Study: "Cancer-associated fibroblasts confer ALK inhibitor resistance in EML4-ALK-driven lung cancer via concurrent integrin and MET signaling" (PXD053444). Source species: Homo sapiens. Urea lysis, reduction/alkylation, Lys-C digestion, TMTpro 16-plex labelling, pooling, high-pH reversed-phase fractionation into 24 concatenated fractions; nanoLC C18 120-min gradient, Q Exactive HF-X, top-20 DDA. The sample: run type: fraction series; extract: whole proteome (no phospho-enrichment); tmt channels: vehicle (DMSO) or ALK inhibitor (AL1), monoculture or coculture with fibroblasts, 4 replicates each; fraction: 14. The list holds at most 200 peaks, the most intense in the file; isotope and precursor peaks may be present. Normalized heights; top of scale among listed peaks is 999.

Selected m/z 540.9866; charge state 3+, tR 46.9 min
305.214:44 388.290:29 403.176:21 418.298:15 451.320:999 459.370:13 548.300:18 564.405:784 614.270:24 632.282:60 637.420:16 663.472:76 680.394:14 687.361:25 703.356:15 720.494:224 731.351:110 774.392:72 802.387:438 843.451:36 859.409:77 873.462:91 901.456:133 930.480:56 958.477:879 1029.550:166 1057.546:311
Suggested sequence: DMRQTVAVGVIK(+304.21)
Chance of being right: 0.99
Next best: none
Modifications: a TMTpro tag on K12
Chemical formula: C64[13C]7H126N18[15N]2O20S
Backbone bonds with an ion: 8 of 11
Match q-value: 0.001
Measured neutral mass: 1619.938 Da
Stretches of unproven order: D1-R3, Q4-T5
Annotated peaks:
intact tag 305.214
b3 403.176
y1 451.320
y2 564.405
b5-H2O 614.270
b5 632.282
y3 663.472
a6 703.356
y4 720.494
b6 731.351
a7 774.392
b7 802.387
a8 873.462
b8 901.456
a9 930.480
b9 958.477
a10 1029.550
b10 1057.546